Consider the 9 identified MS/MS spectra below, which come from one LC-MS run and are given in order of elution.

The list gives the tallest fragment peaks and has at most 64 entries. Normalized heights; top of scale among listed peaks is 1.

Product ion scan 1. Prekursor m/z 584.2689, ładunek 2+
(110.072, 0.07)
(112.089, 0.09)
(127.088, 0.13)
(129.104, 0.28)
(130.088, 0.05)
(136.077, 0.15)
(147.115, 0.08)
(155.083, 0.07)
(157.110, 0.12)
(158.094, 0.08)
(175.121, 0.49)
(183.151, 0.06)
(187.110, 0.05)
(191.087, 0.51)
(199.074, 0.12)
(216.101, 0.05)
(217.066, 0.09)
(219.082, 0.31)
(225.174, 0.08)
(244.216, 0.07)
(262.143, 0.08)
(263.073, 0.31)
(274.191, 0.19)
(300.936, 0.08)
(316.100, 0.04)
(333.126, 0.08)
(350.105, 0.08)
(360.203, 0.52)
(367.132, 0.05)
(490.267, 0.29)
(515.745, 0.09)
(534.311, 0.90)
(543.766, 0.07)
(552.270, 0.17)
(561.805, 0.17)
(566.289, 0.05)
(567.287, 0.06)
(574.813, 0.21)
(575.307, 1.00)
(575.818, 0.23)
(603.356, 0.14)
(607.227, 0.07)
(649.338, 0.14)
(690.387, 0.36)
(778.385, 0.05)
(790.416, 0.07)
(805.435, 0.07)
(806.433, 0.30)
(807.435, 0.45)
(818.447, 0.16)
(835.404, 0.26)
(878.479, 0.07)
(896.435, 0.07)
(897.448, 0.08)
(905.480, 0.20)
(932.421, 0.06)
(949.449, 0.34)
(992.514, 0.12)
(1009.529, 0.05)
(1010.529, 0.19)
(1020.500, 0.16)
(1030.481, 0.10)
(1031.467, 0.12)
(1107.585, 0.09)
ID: M(ox)ANGEDPYVR
Est. probability: 99%
Other possibilities: none
Mass error: +17.6 ppm | Bonds covered: 7 of 9 | Neutral mass: 1166.523 Da
Labelled peaks: 112.09: immonium R-NH3; 136.08: immonium Y; 155.08: b2-CH4SO+; 157.11: y1-H2O+; 158.09: y1-NH3+; 175.12: y1+; 191.09: a2+; 219.08: b2+; 274.19: y2+; 316.10: b3-NH3+; 333.13: b3+; 534.31: y4+; 552.27: p-CH4SO++; 649.34: y5+; 778.39: y6+; 835.40: y7+; 932.42: y8-NH3+; 949.45: y8+

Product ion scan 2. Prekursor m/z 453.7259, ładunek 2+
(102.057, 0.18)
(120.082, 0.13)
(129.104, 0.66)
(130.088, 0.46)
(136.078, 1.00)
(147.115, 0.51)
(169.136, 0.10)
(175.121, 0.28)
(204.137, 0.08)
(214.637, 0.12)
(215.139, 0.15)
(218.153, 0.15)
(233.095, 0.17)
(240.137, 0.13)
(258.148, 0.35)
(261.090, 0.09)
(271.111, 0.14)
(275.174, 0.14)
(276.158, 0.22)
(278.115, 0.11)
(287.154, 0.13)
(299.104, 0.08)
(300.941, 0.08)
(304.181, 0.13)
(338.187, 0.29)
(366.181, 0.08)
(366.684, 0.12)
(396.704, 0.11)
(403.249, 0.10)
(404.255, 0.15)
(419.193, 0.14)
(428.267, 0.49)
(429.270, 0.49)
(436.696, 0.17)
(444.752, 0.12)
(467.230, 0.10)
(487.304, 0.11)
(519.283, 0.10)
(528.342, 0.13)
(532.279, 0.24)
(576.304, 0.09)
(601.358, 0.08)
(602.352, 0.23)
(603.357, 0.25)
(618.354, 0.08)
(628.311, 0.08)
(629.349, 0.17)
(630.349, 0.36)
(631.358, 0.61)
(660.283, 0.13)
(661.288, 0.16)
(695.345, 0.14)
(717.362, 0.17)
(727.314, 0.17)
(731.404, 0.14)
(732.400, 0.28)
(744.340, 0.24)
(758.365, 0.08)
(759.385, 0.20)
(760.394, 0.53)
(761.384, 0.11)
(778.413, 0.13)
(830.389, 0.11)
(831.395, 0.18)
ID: NPYLEDR
Est. probability: 90%
Other possibilities: none
Mass error: +14.3 ppm | Bonds covered: 5 of 6 | Neutral mass: 905.437 Da
Labelled peaks: 102.06: immonium E; 136.08: immonium Y; 175.12: y1+; 396.70: y6++; 419.19: y3+; 532.28: y4+; 695.35: y5+

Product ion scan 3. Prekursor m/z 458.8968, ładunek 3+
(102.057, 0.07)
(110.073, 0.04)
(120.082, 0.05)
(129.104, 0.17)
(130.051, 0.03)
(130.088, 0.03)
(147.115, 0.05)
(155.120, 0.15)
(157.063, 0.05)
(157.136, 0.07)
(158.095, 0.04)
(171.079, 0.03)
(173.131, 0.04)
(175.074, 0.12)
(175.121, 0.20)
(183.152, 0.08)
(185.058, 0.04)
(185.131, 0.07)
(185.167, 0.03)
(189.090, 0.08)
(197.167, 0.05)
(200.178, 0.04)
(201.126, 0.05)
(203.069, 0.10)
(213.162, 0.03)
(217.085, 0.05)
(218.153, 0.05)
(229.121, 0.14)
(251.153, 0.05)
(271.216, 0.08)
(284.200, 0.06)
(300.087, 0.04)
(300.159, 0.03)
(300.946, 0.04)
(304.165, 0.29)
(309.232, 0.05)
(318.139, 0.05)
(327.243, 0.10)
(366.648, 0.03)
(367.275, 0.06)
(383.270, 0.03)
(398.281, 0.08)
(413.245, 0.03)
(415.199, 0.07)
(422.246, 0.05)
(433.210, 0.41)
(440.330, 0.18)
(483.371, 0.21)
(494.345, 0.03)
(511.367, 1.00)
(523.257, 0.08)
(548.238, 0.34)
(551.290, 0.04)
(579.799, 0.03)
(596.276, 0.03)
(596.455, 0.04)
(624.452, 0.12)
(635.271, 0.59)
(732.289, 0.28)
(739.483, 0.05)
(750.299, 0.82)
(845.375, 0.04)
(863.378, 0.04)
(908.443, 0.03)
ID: SEIHEVEEGFAK
Est. probability: 90%
Other possibilities: none
Mass error: +16.2 ppm | Bonds covered: 8 of 11 | Neutral mass: 1373.669 Da
Labelled peaks: 102.06: immonium E; 110.07: immonium H; 120.08: immonium F; 129.10: y1-H2O+; 130.09: y1-NH3+; 147.12: y1+; 189.09: a2+; 201.13: y2-NH3+; 217.09: b2+; 218.15: y2+; 422.25: y4+; 523.26: y9++; 551.29: y5+; 579.80: y10++; 596.28: b5+; 908.44: y8+
Probable second peptide in the scan: KVVLAIDSDEER/3 at m/z 458.58, with 175.12: y1+; 304.17: y2+; 327.24: b3+; 433.21: y3+; 440.33: b4+; 511.37: b5+; 548.24: y4+; 624.45: b6+; 635.27: y5+; 739.48: b7+; 750.30: y6+

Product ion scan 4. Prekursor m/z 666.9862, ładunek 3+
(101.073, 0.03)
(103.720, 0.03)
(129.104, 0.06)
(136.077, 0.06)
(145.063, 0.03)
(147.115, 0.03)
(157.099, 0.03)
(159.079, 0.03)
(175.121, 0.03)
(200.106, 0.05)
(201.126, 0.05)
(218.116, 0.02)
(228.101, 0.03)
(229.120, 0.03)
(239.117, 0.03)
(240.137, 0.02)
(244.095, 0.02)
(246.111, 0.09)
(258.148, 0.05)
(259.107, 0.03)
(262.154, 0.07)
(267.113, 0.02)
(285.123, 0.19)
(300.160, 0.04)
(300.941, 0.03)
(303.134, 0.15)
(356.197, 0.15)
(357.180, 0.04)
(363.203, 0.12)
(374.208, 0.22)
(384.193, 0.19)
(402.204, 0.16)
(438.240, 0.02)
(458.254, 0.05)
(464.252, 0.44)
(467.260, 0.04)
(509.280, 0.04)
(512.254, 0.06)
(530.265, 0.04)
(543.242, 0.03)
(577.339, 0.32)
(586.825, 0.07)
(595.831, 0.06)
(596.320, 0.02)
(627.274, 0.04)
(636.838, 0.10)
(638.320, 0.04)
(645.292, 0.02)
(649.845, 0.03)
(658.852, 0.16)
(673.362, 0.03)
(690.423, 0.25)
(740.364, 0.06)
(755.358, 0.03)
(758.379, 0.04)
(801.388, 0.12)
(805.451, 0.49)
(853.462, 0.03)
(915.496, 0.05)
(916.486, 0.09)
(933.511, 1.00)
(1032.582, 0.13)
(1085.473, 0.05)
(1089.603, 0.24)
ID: IDGHFNATNDIYEAYQK
Est. probability: 90%
Other possibilities: none
Mass error: +12.4 ppm | Bonds covered: 8 of 16 | Neutral mass: 1997.937 Da
Labelled peaks: 101.07: immonium Q; 129.10: y1-H2O+; 136.08: immonium Y; 147.12: y1+; 201.13: a2+; 229.12: b2+; 258.15: a3+; 438.24: y3+; 509.28: y4+; 543.24: b10++; 638.32: y5+; 755.36: b7+; 801.39: y6+; 1085.47: b10+
Probable second peptide in the scan: SGTGVQDLITTSR/2 at m/z 667.86, with 145.06: b2+; 175.12: y1+; 246.11: b3+; 262.15: y2+; 303.13: b4+; 363.20: y3+; 402.20: b5+; 464.25: y4+; 530.27: b6+; 577.34: y5+; 645.29: b7+; 690.42: y6+; 758.38: b8+; 805.45: y7+; 933.51: y8+; 1032.58: y9+; 1089.60: y10+

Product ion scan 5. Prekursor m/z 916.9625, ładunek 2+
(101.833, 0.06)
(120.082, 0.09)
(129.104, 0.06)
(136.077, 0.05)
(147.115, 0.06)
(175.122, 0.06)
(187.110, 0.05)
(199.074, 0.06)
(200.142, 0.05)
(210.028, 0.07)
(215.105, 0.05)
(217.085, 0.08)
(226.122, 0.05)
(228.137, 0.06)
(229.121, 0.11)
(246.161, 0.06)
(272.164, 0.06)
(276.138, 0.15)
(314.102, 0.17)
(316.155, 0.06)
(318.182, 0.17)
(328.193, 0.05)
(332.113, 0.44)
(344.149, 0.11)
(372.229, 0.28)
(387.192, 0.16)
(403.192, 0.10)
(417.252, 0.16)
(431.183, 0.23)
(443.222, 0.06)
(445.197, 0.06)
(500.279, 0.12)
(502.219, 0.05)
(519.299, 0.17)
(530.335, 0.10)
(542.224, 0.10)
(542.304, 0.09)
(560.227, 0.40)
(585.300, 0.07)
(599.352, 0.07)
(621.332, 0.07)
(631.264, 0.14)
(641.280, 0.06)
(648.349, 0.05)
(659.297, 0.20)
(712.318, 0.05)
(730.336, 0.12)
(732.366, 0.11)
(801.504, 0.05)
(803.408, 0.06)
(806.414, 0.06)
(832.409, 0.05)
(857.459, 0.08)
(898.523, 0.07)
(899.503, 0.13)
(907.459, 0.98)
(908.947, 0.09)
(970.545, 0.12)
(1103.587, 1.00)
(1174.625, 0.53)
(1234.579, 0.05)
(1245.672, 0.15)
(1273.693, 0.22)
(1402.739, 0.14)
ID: DTDVEVAPVTSAEFPQK
Est. probability: 99%
Other possibilities: none
Mass error: +14.4 ppm | Bonds covered: 12 of 16 | Source protein: dTDP-4-dehydrorhamnose reductase (C122C_0401, A0ABP2B6P7) | Species: Leuconostoc gasicomitatum | Neutral mass: 1831.910 Da
Labelled peaks: 120.08: immonium F; 129.10: y1-H2O+; 147.12: y1+; 187.11: int DV-CO; 199.07: b2-H2O+; 215.11: int DV; 217.09: b2+; 226.12: int PQ; 229.12: int VE; 314.10: b3-H2O+; 316.16: int TDV; 328.19: int VEV; 332.11: b3+; 344.15: int DVE; 372.23: y3+; 431.18: b4+; 443.22: int DVEV; 445.20: int TDVE; 519.30: y4+; 560.23: b5+; 641.28: b6-H2O+; 648.35: y5+; 659.30: b6+; 712.32: b7-H2O+; 730.34: b7+; 806.41: y7+; 907.46: y8+; 1103.59: y10+; 1174.63: y11+; 1273.69: y12+; 1402.74: y13+

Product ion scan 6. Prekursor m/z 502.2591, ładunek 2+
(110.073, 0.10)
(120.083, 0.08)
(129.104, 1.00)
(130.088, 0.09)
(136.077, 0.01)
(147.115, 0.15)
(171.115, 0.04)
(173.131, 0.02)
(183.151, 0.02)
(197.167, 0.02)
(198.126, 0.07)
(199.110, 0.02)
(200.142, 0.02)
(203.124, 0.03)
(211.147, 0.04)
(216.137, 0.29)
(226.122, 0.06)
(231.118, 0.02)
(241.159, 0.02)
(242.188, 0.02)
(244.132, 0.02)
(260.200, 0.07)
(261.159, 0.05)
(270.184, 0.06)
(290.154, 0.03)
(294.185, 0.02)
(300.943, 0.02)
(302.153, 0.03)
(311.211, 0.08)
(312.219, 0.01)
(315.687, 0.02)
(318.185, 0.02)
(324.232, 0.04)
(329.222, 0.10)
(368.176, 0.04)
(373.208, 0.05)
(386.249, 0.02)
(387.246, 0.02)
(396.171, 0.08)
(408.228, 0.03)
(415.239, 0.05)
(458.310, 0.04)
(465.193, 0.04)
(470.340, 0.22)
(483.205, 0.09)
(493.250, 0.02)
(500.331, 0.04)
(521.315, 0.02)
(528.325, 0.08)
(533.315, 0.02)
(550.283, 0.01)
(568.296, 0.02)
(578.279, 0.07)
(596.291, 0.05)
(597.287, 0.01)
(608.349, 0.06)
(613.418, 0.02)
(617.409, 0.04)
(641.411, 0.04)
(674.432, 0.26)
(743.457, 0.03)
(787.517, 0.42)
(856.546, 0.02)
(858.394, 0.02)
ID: (pyro)-QFHSLFNK
Est. probability: 99%
Other possibilities: none
Mass error: +11.3 ppm | Bonds covered: 6 of 7 | Source protein: Small ribosomal subunit protein uS4 (rpsD, A0AB35G0T1) | Species: Leuconostoc gelidum | Neutral mass: 1002.504 Da
Labelled peaks: 110.07: immonium H; 120.08: immonium F; 129.10: y1-H2O+; 130.09: y1-NH3+; 147.12: y1+; 231.12: a2+; 244.13: y2-NH3+; 261.16: y2+; 368.18: a3+; 373.21: y6++; 396.17: b3+; 408.23: y3+; 465.19: b4-H2O+; 483.21: b4+; 493.25: p-H2O++; 521.32: y4+; 568.30: a5+; 578.28: b5-H2O+; 596.29: b5+; 608.35: y5+
Probable second peptide in the scan: SKLGFPLLK/2 at m/z 501.83, with 216.14: b2+; 260.20: y2+; 329.22: b3+; 470.34: y4+; 533.32: b5+; 617.41: y5+; 674.43: y6+; 743.46: b7+; 787.52: y7+

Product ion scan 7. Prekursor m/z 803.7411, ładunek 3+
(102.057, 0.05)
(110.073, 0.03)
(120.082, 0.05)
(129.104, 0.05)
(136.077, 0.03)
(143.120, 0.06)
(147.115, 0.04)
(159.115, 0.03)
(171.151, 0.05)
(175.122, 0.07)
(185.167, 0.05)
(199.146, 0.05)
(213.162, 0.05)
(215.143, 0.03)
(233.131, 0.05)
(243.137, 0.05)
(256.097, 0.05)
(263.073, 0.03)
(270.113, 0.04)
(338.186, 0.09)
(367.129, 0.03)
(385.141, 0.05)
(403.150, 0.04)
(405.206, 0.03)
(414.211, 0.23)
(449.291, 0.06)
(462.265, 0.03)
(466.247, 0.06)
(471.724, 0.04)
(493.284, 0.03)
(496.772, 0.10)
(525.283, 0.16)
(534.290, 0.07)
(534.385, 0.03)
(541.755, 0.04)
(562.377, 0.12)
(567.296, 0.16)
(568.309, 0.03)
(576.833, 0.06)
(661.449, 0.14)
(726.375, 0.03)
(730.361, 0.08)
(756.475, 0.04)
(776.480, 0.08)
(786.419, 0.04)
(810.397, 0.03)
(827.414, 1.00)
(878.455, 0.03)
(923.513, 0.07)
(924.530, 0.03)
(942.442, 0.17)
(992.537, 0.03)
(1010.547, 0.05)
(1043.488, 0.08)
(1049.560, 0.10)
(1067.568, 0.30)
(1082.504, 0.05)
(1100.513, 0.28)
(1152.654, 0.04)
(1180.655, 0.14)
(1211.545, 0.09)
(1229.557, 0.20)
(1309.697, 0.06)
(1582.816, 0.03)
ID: VVLHLVDM(ox)SGIEGTDPYTQYR
Est. probability: 99%
Other possibilities: none
Mass error: +13.8 ppm | Bonds covered: 18 of 20 | Source protein: GTPase Obg (obgE, A0ABS7V2V3) | Species: Leuconostoc gelidum | Neutral mass: 2408.201 Da
Labelled peaks: 102.06: immonium E; 110.07: immonium H; 136.08: immonium Y; 171.15: a2+; 175.12: y1+; 185.17: int VL-CO; 199.15: b2+; 213.16: int VL; 215.14: int IE-CO; 243.14: int IE; 263.07: int DM(ox); 338.19: y2+; 403.15: int EGTD; 405.21: y6-H2O++; 414.21: y6++; 449.29: b4+; 462.27: b8++; 466.25: y3+; 471.72: y7++; 496.77: b9-H2O++; 525.28: b10-H2O++; 534.29: b10++; 534.39: a5+; 541.76: y9-H2O++; 562.38: b5+; 567.30: y4+; 661.45: b6+; 730.36: y5+; 776.48: b7+; 827.41: y6+; 923.51: b8+; 942.44: y7+; 992.54: b9-H2O+; 1010.55: b9+; 1043.49: y8+; 1049.56: b10-H2O+; 1067.57: b10+; 1082.50: y9-H2O+; 1100.51: y9+; 1152.65: a11+; 1180.66: b11+; 1211.55: y10-H2O+; 1229.56: y10+; 1309.70: b12+

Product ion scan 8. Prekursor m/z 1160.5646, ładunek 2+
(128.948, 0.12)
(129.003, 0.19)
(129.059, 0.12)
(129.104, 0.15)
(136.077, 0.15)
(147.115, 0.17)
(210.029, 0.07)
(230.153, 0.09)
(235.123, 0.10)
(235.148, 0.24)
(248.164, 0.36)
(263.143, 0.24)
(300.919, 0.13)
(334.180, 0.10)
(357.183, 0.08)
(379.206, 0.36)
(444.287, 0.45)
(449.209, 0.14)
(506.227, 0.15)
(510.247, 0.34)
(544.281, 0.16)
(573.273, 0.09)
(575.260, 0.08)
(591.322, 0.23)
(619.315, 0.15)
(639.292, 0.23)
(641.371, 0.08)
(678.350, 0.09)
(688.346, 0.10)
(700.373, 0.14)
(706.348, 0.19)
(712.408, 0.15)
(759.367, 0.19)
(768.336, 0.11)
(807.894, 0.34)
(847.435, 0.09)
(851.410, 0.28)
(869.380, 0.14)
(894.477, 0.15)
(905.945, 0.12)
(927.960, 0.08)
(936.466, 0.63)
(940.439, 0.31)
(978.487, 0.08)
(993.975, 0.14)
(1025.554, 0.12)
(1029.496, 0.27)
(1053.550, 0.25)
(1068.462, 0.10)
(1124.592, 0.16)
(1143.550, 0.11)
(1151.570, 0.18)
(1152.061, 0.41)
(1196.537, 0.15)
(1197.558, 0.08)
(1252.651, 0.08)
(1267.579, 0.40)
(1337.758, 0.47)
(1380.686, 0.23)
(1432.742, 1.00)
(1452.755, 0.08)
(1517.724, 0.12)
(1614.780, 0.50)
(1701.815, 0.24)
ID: YVADGISPHLAQQATEEMMTK
Est. probability: 99%
Other possibilities: none
Mass error: +11.7 ppm | Bonds covered: 17 of 20 | Neutral mass: 2319.115 Da
Labelled peaks: 129.10: y1-H2O+; 136.08: immonium Y; 147.12: y1+; 230.15: y2-H2O+; 235.12: int PH; 235.15: a2+; 248.16: y2+; 263.14: b2+; 334.18: b3+; 357.18: int ADGI; 379.21: y3+; 449.21: b4+; 506.23: b5+; 510.25: y4+; 591.32: a6+; 619.32: b6+; 639.29: y5+; 678.35: a7+; 706.35: b7+; 759.37: y13++; 768.34: y6+; 807.89: y14++; 851.41: y15++; 869.38: y7+; 905.95: b17++; 927.96: y17-NH3++; 936.47: y17++; 993.98: y18++; 1025.55: a10+; 1029.50: y19++; 1053.55: b10+; 1124.59: b11+; 1151.57: p-H2O++; 1152.06: p-NH3++; 1196.54: y10+; 1252.65: b12+; 1267.58: y11+; 1517.72: y13+; 1614.78: y14+; 1701.82: y15+

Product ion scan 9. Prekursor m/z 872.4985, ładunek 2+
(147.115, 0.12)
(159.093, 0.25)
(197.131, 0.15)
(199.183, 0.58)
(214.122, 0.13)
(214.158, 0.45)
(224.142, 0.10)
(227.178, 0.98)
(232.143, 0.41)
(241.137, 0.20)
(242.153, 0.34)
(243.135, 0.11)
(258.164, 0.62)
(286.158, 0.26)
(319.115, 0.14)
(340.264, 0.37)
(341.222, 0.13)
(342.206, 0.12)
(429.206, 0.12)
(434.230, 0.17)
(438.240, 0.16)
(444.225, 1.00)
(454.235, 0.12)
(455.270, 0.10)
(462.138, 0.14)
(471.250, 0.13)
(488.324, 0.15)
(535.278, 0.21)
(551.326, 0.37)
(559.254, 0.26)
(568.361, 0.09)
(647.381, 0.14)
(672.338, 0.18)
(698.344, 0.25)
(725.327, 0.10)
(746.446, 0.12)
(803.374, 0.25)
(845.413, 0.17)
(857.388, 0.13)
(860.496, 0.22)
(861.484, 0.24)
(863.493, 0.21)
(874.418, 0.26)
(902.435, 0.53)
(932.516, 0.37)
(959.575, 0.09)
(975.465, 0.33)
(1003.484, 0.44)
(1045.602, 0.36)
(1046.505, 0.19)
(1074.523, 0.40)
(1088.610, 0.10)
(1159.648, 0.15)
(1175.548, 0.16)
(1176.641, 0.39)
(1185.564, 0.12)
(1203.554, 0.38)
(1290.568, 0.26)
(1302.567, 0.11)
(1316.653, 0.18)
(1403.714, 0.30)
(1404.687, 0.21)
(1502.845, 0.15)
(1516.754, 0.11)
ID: QIVNLMLADVSQTLAK
Est. probability: 99%
Other possibilities: none
Mass error: +12.8 ppm | Bonds covered: 10 of 15 | Source protein: ATP-dependent Clp protease ATP-binding subunit (KII88_08540, A0AB35G192) | Species: Leuconostoc gelidum | Neutral mass: 1742.982 Da
Labelled peaks: 147.12: y1+; 214.16: a2+; 224.14: b2-H2O+; 242.15: b2+; 341.22: b3+; 438.24: b4-NH3+; 455.27: b4+; 551.33: b5-NH3+; 647.38: y6+; 746.45: y7+; 861.48: y8+; 863.49: p-H2O++; 932.52: y9+; 1045.60: y10+; 1176.64: y11+; 1502.85: y14+

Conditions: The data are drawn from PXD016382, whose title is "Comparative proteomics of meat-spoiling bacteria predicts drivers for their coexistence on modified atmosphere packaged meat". The sample: material: bacterial cells; medium: meat simulation medium; time: exponential growth phase. The digestion used trypsin. Fragmentation by HCD; spectra measured on Q Exactive HF-X.